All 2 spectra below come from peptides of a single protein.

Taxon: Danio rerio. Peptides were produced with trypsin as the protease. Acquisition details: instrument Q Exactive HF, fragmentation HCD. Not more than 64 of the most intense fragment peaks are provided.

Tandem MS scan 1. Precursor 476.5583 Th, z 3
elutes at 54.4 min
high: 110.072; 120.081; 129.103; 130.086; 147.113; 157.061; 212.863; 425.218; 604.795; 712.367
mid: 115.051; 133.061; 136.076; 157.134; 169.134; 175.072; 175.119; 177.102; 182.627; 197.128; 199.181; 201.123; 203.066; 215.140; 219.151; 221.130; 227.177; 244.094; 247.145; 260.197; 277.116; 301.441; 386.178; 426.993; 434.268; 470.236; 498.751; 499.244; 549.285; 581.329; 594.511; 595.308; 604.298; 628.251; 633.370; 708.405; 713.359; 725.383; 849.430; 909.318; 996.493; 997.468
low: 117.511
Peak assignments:
147.113  y1+ +K
260.197  y2+ +L
581.329  y5+ +FSS
712.367  y6+ +M
849.430  y7+ +H
425.218  y7++
996.493  y8+ +F
498.751  y8++
203.066  b2+ +SD
129.103  y1-H2O+
130.086  y1-NH3+
604.298  y10-H2O++
604.795  y10-NH3++
175.072  a2+
201.123  internal SL
244.094  internal DQ
110.072  imm(H)
120.081  imm(F)
Candidates:
- SDQTFHMFSSLK	99%

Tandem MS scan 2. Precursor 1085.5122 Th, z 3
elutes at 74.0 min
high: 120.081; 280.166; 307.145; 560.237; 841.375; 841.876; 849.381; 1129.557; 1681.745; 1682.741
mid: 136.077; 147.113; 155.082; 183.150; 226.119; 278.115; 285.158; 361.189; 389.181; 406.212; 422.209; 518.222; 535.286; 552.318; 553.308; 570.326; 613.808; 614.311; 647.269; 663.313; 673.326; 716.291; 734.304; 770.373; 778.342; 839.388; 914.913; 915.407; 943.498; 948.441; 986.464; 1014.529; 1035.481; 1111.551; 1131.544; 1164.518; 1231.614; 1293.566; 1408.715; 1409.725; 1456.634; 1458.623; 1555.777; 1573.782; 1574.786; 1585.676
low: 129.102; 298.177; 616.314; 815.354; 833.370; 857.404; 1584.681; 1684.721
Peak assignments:
147.113  y1+ +K
307.145  y2+ +C(cam)
406.212  y3+ +V
663.313  y5+ +QE
778.342  y6+ +D
849.381  y7+ +A
948.441  y8+ +V
1035.481  y9+ +S
1164.518  y10+ +E
1293.566  y11+ +E
1456.634  y12+ +Y
1584.681  y14+ +GA
1681.745  y15+ +P
841.375  y15++
914.913  y16++ +F
285.158  b3+ +QGV
570.326  b6+ +ATL
943.498  b9+ +PEF
1014.529  b10+ +A
1129.557  b11+ +D
1573.782  b15+
129.102  y1-H2O+
552.318  b6-H2O+
1111.551  b11-H2O+
1408.715  b14-H2O+
1555.777  b15-H2O+
155.082  internal PG
226.119  internal PGA
280.166  internal PLS-H2O
298.177  internal PLS
389.181  internal SFPG
518.222  internal PGAYE
560.237  internal PEFAD
647.269  internal PGAYEE
120.081  imm(F)
136.077  imm(Y)
841.876  y15++ iso1
915.407  y16++ iso1
1409.725  b14-H2O+ iso1
1574.786  b15+ iso1
1585.676  y14+ iso1
1682.741  y15+ iso1
Candidates:
- QGVATLPEFADPLSFPGAYEESVADQEVC(cam)K	99%

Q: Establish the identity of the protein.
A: Uncharacterized protein isoform X1 (hla-dpa1, A0AB32TP70).

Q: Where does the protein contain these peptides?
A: QGVATLPEFADPLSFPGAYEESVADQEVCK (56-85), SDQTFHMFSSLK (159-170).

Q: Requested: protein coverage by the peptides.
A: 42 of 256 amino acid residues (16%).